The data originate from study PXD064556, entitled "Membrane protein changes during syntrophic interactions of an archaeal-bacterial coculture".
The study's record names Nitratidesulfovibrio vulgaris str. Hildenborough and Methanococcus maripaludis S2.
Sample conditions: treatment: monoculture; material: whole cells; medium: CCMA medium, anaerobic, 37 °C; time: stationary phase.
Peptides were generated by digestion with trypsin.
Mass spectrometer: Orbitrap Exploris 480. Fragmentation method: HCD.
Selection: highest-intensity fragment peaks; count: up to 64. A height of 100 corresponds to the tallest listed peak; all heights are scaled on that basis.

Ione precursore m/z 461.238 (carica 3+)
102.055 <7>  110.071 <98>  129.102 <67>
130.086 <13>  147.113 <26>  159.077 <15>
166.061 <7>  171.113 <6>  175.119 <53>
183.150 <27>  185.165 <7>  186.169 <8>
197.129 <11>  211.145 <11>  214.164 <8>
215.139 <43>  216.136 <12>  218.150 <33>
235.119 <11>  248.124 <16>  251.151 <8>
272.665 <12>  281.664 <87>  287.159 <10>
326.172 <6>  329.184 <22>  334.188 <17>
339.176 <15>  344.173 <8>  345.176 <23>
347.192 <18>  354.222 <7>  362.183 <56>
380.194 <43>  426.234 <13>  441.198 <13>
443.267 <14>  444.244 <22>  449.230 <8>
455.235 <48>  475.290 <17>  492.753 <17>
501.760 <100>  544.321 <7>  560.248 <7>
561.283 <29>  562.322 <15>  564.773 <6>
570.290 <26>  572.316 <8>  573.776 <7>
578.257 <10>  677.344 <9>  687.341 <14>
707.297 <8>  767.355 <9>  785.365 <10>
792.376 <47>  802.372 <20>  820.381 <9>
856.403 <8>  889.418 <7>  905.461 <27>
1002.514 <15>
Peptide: EIHPLDDSKEAK - 99%
Modifications: none; Molecular formula: C59H96N16O22; Monoisotopic mass: 1380.6885 Da; Explained intensity: 78%; Bonds covered: 10 of 11; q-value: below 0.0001; Protein match: 2,3-bisphosphoglycerate-independent phosphoglycerate mutase (apgM, Q6LXB3); Position in protein: 170-181; Precursor neutral mass: 1380.692 Da; Order not fixed by the main ion series: E1-I2
Peak identities: a1 = 102.055; Imm-H = 110.071; y1-H2O = 129.102; y1-NH3 = 130.086; y1 = 147.113; internal PL-CO = 183.150; internal PL = 211.145; a2 = 215.139; internal SK = 216.136; y2 = 218.150; internal HP = 235.119; internal IH = 251.151; y5^2+ = 281.664; internal PLD = 326.172; y3-H2O = 329.184; y6^2+ = 339.176; b6-H2O^2+ = 344.173; internal SKE = 345.176; y3 = 347.192; b3-H2O = 362.183; b3 = 380.194; internal PLDD = 441.198; prec-H2O^3+ = 455.235; y4 = 475.290; y9-H2O^2+ = 492.753; y9^2+ = 501.760; y10-H2O^2+ = 561.283; y5 = 562.322; y10^2+ = 570.290; b5-H2O = 572.316; b10-H2O^2+ = 573.776; y6 = 677.344; b6-H2O = 687.341; y7 = 792.376; b7-H2O = 802.372; b7 = 820.381; b8-H2O = 889.418; y8 = 905.461; y9 = 1002.514